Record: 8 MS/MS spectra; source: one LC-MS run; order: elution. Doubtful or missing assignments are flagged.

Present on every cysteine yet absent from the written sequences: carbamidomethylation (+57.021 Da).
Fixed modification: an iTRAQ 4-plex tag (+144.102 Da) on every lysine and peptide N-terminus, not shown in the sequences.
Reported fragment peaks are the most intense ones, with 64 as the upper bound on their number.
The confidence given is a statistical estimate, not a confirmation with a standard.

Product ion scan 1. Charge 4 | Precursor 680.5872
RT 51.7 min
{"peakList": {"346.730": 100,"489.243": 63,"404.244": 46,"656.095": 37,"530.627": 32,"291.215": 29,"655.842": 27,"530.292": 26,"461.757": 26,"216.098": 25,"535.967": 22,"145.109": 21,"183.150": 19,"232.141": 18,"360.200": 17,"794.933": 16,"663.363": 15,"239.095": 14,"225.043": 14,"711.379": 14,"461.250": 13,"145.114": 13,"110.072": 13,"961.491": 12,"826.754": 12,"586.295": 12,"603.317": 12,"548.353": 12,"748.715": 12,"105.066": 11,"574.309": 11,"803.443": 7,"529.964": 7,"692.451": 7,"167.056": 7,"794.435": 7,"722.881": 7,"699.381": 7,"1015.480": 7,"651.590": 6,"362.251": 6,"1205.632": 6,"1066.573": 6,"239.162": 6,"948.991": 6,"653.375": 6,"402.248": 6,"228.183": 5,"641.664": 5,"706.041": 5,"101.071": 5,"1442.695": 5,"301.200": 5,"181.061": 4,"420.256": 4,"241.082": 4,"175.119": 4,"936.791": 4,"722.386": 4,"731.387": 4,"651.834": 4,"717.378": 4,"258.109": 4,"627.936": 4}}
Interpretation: SQEPISNDQKVS(+79.97)DDDKEK selected as M+1 (confidence 0.98)
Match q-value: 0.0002
Source protein: Protein LYRIC (Mtdh, Q80WJ7)
Neutral mass: 2718.320 Da (M+1 peak)
Identified fragments: imm. Q 101.071, cleaved tag 145.109, b1 232.141, internal-QE 258.109, y1 291.215, y3 2+ 346.730, b2 360.200, y2-H2O 402.248, y4 2+ 404.244, y2 420.256, a3 461.250, y5 2+ 461.757, b3 489.243, b4 586.295, y8-H3PO4 2+ 603.317, p-H3PO4 4+ 655.842, p-H3PO4 4+ 13C 656.095, y3 692.451, b5 699.381, y10-H3PO4 2+ 803.443, y13-H3PO4 2+ 961.491, b8 1015.480, y8-H3PO4 1205.632

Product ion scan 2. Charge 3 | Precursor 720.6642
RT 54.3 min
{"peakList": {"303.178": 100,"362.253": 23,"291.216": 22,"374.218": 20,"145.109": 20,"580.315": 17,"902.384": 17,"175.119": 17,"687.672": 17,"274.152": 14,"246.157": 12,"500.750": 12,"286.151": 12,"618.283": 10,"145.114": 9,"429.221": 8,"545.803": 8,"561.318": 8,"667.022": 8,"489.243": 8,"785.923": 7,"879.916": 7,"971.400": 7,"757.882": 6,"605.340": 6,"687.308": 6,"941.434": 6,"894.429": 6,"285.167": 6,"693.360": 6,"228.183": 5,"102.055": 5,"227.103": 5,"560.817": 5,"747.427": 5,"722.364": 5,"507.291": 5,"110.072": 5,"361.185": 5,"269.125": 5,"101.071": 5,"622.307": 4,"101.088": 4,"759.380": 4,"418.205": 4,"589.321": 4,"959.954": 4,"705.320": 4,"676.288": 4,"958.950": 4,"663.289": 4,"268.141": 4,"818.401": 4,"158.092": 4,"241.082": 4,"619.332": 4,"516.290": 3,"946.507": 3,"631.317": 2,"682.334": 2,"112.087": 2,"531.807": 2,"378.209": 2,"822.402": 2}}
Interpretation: ESQESLKS(+79.97)PEEEDQR selected as M+1 (confidence 0.99)
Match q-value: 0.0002
Source protein: Nestin (Nes, Q6P5H2)
Neutral mass: 2158.971 Da (M+1 peak)
Identified fragments: imm. Q 101.071, imm. E 102.055, imm. R-NH3 112.087, cleaved tag 145.109, y1-NH3 158.092, y1 175.119, internal-PE 227.103, a1 246.157, b1 274.152, y2-H2O 285.167, y2-NH3 286.151, y2 303.178, b2 361.185, y3 418.205, b3 489.243, b7 2+ 545.803, b8-H3PO4 2+ 580.315, b4 618.283, y9-H3PO4 2+ 622.307, y5 676.288, b5-H2O 687.308, p-H3PO4 3+ 687.672, b10-H3PO4 2+ 693.360, b5 705.320, y11-H3PO4 2+ 722.364, b11-H3PO4 2+ 757.882, b6 818.401, b12-H3PO4 2+ 822.402, b13-H3PO4 2+ 879.916, y14-H3PO4 2+ 894.429, y7 902.384, y8-H3PO4 971.400

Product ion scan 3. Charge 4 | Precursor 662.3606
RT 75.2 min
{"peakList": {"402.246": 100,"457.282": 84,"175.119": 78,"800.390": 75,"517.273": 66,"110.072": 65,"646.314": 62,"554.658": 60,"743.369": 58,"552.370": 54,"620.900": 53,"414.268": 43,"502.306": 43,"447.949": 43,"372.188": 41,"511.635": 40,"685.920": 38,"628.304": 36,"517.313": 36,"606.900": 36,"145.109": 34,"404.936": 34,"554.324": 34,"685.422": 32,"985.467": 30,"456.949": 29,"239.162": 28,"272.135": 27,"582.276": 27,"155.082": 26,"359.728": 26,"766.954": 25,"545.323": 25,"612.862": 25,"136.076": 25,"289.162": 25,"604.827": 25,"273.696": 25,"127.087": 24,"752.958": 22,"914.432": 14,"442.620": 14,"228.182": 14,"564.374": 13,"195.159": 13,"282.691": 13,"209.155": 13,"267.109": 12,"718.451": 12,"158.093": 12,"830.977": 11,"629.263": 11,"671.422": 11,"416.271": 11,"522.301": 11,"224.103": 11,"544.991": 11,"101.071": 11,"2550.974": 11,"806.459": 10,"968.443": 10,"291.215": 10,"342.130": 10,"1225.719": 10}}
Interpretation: KFPGIKHEYQANGPEDLNR selected as M+1 (confidence 0.99)
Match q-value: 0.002
Source protein: Destrin (Dstn, Q9R0P5)
Neutral mass: 2645.413 Da (M+1 peak)
Identified fragments: imm. Q 101.071, imm. H 110.072, internal-PG-CO 127.087, imm. Y 136.076, cleaved tag 145.109, internal-PG 155.082, y1-NH3 158.093, y1 175.119, b1 2+ 209.155, internal-HE 267.109, y2-NH3 272.135, b2 2+ 282.691, y2 289.162, internal-PED 342.130, b4 2+ 359.728, y6 2+ 372.188, y3 402.246, b7 3+ 414.268, b5 2+ 416.271, b8 3+ 457.282, b9 3+ 511.635, y4 517.273, b6 2+ 552.370, b10 3+ 554.324, b10 3+ 13C 554.658, b2 564.374, b7 2+ 620.900, y5-H2O 628.304, y5 646.314, b8 2+ 685.422, b8 2+ 13C 685.920, b4 718.451, y6 743.369, b9 2+ 766.954, y7 800.390, internal-PGIKHE 806.459, b10 2+ 830.977, y8 914.432, y9-NH3 968.443, y9 985.467

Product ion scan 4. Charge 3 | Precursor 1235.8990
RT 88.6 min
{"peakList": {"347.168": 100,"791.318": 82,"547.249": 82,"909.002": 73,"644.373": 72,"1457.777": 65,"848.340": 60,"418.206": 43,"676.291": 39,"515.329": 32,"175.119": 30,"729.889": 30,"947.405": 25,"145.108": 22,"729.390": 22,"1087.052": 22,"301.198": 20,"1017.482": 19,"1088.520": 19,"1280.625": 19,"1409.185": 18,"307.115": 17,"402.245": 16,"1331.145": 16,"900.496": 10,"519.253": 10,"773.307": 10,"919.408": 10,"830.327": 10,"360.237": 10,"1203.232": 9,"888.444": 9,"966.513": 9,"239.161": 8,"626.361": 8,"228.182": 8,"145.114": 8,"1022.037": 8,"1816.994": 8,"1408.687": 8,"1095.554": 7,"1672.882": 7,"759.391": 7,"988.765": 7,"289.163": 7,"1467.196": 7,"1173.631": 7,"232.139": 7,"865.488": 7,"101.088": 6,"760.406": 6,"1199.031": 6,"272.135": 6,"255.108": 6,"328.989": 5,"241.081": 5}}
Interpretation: SDAEEDGVT(+79.97)GSQDEEDSKPKAEEDEILNR selected as M+1 (confidence 0.45); else SDAEEDGVTGS(+79.97)QDEEDSKPKAEEDEILNR selected as M+1 (confidence 0.40); else SDAEEDGVT(+79.97)GSQ(+0.98)DEEDSKPKAEEDEILNR (confidence 0.15)
Source protein: Calnexin (Canx, P35564)
Neutral mass: 3704.675 Da (M+1 peak)
Identified fragments (best match): cleaved tag 145.108, y1 175.119, b1 232.139, y2-NH3 272.135, y2 289.163, b2 347.168, internal-SK 360.237, y3 402.245, b3 418.206, y4 515.329, a4 519.253, b4 547.249, y5-H2O 626.361, y5 644.373, b5 676.291, y11 2+ 729.390, y11 2+ 13C 729.889, y6 759.391, b6-H2O 773.307, b6 791.318, b7-H2O 830.327, b7 848.340, y12 2+ 865.488, y7 888.444, y13-NH3 2+ 900.496, y13 2+ 909.002, a8 919.408, b8 947.405, y14 2+ 966.513, y8 1017.482, y15-H2O 2+ 1022.037, y16-NH3 2+ 1087.052, y9 1088.520, y16 2+ 1095.554, y20-NH3 2+ 1280.625, y23-H3PO4 2+ 1408.687, y23-H3PO4 2+ 13C 1409.185, y11 1457.777, y13 1816.994

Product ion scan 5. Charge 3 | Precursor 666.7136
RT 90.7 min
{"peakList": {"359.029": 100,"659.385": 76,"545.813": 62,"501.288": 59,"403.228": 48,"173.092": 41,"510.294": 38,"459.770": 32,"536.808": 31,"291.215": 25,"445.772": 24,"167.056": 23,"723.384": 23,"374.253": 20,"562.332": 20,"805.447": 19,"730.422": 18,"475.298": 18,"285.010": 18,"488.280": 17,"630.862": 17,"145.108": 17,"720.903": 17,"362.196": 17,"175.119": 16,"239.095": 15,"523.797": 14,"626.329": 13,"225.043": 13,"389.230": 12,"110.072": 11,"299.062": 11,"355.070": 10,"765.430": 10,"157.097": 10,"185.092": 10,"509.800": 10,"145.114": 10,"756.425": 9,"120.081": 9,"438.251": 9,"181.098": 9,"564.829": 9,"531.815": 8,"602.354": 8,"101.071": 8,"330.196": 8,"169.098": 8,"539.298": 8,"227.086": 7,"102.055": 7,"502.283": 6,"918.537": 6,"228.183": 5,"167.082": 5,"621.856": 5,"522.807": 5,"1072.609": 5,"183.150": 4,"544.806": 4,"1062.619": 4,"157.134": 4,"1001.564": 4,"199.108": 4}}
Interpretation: MQKEITALAPSTM(+15.99)K selected as M+1 (confidence 0.99)
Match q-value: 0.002
Neutral mass: 1997.119 Da (M+1 peak)
Identified fragments: imm. Q 101.071, imm. E 102.055, cleaved tag 145.108, internal-PS-CO 157.097, internal-PS-H2O 167.082, internal-AP 169.098, internal-TA 173.092, internal-PS 185.092, y1 291.215, b3-NH3 2+ 330.196, y5 2+ 362.196, y2-CH4SO 374.253, b4 2+ 403.228, y2 438.251, b5 2+ 459.770, y3-CH4SO 475.298, b6-H2O 2+ 501.288, b6 2+ 510.294, b7-H2O 2+ 536.808, y3 539.298, b7 2+ 545.813, y4-CH4SO 562.332, b8 2+ 602.354, y4 626.329, b3-NH3 659.385, b11-H2O 2+ 720.903, y5 723.384, y6-CH4SO 730.422, b4 805.447, b5 918.537, b6-H2O 1001.564, b7-H2O 1072.609

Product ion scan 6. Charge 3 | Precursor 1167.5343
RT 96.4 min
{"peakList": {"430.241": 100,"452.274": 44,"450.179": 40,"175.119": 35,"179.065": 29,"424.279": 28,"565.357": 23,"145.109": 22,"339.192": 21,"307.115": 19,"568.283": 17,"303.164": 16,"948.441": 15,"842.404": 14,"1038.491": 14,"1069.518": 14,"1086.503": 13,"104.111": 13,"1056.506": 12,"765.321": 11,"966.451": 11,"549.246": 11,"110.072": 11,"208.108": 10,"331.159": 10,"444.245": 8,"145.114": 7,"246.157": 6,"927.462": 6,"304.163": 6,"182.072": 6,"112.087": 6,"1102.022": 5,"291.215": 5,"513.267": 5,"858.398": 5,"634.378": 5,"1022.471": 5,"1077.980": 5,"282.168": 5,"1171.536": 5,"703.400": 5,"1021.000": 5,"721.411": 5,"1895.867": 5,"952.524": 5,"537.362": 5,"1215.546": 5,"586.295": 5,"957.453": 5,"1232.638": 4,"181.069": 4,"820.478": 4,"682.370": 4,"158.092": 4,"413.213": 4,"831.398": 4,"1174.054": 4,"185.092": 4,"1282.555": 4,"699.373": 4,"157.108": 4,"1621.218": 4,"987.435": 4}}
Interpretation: HGILSSVNYDEEPDKEEDEGGNLSS(+79.97)PSAR selected as M+1 (confidence 0.90); else HGILSSVNYDEEPDKEEDEGGNLS(+79.97)SPSAR selected as M+1 (confidence 0.05)
Too few site-determining ions to place the modification firmly.
Source protein: Tubby-related protein 3 (Tulp3, O88413)
Neutral mass: 3499.581 Da (M+1 peak)
Identified fragments (best match): imm. H 110.072, imm. R-NH3 112.087, cleaved tag 145.109, y1-H2O 157.108, y1-NH3 158.092, y1 175.119, internal-PS 185.092, y2 246.157, b1 282.168, b2 339.192, y4-NH3 413.213, a3 424.279, y4 430.241, b3 452.274, a4 537.362, b4 565.357, y6-H3PO4 586.295, b5-H2O 634.378, y7-H3PO4 699.373, b6-H2O 721.411, b7-H2O 820.478, internal-PDKEED 858.398, y10-H3PO4 927.462, b8 952.524, y17-H3PO4 2+ 957.453, y11-H3PO4 1056.506, y19-H3PO4 2+ 1086.503, y12-H3PO4 1171.536, y22-H3PO4 2+ 1282.555

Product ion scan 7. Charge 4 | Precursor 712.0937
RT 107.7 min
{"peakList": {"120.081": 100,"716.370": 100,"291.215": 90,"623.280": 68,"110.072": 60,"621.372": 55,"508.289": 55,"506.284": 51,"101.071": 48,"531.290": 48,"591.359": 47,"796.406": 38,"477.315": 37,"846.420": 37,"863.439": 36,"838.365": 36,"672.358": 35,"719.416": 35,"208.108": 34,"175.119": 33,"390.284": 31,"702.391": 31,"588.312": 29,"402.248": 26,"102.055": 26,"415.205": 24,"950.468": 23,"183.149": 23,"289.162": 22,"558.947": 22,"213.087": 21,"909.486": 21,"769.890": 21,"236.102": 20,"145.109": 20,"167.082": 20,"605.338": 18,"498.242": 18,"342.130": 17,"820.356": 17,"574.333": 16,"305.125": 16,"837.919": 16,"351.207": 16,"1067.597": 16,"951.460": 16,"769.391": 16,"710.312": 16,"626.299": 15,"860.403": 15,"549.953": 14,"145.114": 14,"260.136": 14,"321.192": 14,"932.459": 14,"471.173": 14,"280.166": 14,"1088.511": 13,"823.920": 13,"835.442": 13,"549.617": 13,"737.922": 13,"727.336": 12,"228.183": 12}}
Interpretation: DFTDSQLQEGKHVIGLQM(+15.99)GS(+79.97)NR selected as M+1 (confidence 0.98)
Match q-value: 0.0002
Source protein: Transgelin (Tagln, P37804)
Neutral mass: 2844.346 Da (M+1 peak)
Identified fragments: imm. Q 101.071, imm. E 102.055, imm. H 110.072, imm. F 120.081, cleaved tag 145.109, y1 175.119, y4-H3PO4 2+ 208.108, b1 260.136, y2 289.162, y4-H3PO4 415.205, b12 3+ 558.947, b4 623.280, b5 710.312, b11 2+ 769.391, b11 2+ 13C 769.890, b6-H2O 820.356, b12 2+ 837.919, b6 838.365, y8-H3PO4 860.403, b7 951.460

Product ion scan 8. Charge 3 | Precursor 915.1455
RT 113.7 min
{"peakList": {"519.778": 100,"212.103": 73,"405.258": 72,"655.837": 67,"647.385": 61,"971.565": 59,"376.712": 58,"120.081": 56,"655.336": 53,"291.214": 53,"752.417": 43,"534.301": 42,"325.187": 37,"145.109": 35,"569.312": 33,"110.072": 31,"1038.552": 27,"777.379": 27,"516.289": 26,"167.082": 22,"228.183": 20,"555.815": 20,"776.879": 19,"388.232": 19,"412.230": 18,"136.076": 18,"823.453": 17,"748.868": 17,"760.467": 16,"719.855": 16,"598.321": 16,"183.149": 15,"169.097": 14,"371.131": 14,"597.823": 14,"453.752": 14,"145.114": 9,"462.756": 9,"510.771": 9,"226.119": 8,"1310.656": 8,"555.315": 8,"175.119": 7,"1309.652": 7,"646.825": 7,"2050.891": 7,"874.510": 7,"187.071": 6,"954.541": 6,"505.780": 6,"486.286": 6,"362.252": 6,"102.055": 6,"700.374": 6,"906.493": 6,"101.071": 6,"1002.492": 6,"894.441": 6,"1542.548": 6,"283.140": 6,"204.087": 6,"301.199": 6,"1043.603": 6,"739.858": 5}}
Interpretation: YGKDATNVGDEGGFAPNILENK selected as M+2 (confidence 0.99)
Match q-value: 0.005
Source protein: Alpha-enolase (Eno1, P17182)
Neutral mass: 2742.415 Da (M+2 peak)
Identified fragments: imm. E 102.055, imm. F 120.081, imm. Y 136.076, cleaved tag 145.109, internal-AP 169.097, internal-DA 187.071, internal-PN 212.103, internal-APN 283.140, y1 291.214, internal-PNI 325.187, b4 2+ 376.712, y2-NH3 388.232, y2 405.258, b5 2+ 412.230, b6-H2O 2+ 453.752, b6 2+ 462.756, y7 2+ 486.286, b7-H2O 2+ 510.771, y3-H2O 516.289, b7 2+ 519.778, y3 534.301, b8 2+ 569.312, b9 2+ 597.823, b9 2+ 13C 598.321, b10-NH3 2+ 646.825, y4 647.385, b10 2+ 655.336, b10 2+ 13C 655.837, b11 2+ 719.855, b12-NH3 2+ 739.858, b4 752.417, y5 760.467, b13 2+ 776.879, b13 2+ 13C 777.379, b5 823.453, y6 874.510, b6-H2O 906.493, y7-NH3 954.541, y7 971.565, b7 1038.552, b10 1309.652, b10 13C 1310.656

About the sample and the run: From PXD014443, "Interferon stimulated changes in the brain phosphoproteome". The sample originates from Mus musculus. The sample: material: primary astrocytes; extract: singly phosphorylated peptides; fraction: 2. Proteolytic enzyme: trypsin. The instrument in this experiment was Q Exactive.